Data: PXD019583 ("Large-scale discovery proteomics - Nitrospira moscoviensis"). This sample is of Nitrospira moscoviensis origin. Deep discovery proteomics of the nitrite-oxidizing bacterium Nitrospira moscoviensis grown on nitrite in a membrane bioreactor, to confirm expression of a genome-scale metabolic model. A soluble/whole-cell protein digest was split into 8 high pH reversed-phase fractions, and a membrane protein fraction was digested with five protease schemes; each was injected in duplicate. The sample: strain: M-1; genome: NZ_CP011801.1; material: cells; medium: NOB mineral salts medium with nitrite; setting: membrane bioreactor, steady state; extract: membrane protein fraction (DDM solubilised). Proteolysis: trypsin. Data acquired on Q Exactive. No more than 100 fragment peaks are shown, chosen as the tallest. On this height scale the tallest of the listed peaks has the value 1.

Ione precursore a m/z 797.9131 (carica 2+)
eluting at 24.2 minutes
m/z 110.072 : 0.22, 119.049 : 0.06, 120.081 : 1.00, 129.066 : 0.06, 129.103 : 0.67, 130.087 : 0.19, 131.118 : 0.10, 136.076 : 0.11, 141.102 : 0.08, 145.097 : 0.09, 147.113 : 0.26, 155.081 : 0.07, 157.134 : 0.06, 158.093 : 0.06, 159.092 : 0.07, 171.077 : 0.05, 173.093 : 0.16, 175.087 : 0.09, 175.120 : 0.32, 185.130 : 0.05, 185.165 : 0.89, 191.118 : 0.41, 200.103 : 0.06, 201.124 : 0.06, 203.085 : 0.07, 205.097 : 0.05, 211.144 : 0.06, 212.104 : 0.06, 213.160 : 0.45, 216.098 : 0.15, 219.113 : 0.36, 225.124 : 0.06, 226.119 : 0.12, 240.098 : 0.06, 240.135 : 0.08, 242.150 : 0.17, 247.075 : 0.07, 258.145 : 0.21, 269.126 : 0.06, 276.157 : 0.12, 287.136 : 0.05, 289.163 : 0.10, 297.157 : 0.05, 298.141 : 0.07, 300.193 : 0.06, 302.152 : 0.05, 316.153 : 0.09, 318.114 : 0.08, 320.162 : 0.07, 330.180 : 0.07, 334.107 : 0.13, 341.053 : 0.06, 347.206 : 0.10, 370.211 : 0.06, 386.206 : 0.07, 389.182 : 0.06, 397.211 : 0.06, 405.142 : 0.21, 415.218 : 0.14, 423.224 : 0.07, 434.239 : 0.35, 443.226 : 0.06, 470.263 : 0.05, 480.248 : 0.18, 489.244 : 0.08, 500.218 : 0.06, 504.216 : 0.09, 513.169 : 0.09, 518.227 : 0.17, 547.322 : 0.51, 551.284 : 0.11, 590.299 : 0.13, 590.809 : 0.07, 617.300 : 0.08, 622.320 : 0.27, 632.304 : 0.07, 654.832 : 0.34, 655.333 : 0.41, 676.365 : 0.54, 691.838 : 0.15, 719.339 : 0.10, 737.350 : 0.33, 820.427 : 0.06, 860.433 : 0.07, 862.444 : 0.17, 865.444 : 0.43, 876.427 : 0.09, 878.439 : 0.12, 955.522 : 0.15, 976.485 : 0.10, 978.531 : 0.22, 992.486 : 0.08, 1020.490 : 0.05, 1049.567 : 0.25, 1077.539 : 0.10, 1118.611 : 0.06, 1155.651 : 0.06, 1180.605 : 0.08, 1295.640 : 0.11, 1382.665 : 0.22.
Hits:
- VLSDMAIKDAAGFEK 0.99
Formula: C70H115N17O23S
Share of listed intensity explained: 47%
Backbone bonds with an ion: 13 of 14
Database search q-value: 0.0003
Protein: Large ribosomal subunit protein bL20 (rplT, A0A0K2G7B9)
Protein's organism: Nitrospira moscoviensis
Precursor neutral mass: 1593.812 Da
Peaks accounted for: y1+ 147.113, y2+ 276.157, y3+ 423.224, y4+ 480.248, y5+ 551.284, y6+ 622.320, y7+ 737.350, y8+ 865.444, y9+ 978.531, y10+ 1049.567, y11+ 1180.605, y11++ 590.809, y12+ 1295.640, y13+ 1382.665, y13++ 691.838, b2+ 213.160, b3+ 300.193, b4+ 415.218, b6+ 617.300, y1-H2O+ 129.103, y1-NH3+ 130.087, y2-H2O+ 258.145, y7-H2O+ 719.339, b4-H2O+ 397.211, a2+ 185.165, AAG internal 200.103, LSD-H2O internal 298.141, LSD internal 316.153, DMA internal 318.114, SDM internal 334.107, KDAA internal 386.206, SDMA internal 405.142, imm(F) 120.081